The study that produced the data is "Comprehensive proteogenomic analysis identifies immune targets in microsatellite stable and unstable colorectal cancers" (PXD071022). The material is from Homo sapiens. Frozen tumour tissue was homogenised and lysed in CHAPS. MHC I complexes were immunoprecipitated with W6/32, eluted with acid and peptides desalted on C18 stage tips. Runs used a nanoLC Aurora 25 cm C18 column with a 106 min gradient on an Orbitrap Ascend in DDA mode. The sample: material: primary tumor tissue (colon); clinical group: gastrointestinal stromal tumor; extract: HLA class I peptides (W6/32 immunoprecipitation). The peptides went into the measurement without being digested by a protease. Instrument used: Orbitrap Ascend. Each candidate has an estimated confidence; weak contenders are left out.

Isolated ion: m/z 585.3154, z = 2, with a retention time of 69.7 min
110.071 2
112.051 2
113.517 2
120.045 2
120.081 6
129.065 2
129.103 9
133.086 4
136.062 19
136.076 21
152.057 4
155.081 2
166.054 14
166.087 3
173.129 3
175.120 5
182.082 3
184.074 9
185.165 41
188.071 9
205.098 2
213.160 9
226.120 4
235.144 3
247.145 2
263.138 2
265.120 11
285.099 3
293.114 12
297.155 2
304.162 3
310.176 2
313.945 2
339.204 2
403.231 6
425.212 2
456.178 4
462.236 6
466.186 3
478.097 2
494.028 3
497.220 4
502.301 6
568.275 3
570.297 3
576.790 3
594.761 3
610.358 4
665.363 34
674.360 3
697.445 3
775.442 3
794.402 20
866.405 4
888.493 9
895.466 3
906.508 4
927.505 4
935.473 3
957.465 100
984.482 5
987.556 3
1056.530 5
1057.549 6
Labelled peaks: 175.120 [y1 +R] | 304.162 [y2 +E] | 403.231 [y3 +V] | 502.301 [y4 +V] | 665.363 [y5 +Y] | 794.402 [y6 +E] | 957.465 [y7 +Y] | 1056.530 [y8 +V] | 213.160 [b2 +LV] | 185.165 [a2] | 235.144 [int. VY-CO] | 263.138 [int. VY] | 265.120 [int. YE-CO] | 293.114 [int. YE] | 456.178 [int. YEY] | 136.076 [imm. Y]
Potential peptides:
- LVYEYVVER - very strong, 99%
Chemical formula: C55H84N12O16
Monoisotopic mass: 1168.6128 Da
Error: +2.9 ppm
Cleavages seen: 8 of 8
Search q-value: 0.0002
From protein: Terminal uridylyltransferase 4 (TUT4, Q5TAX3)
Protein's organism: Homo sapiens
Neutral mass: 1168.616 Da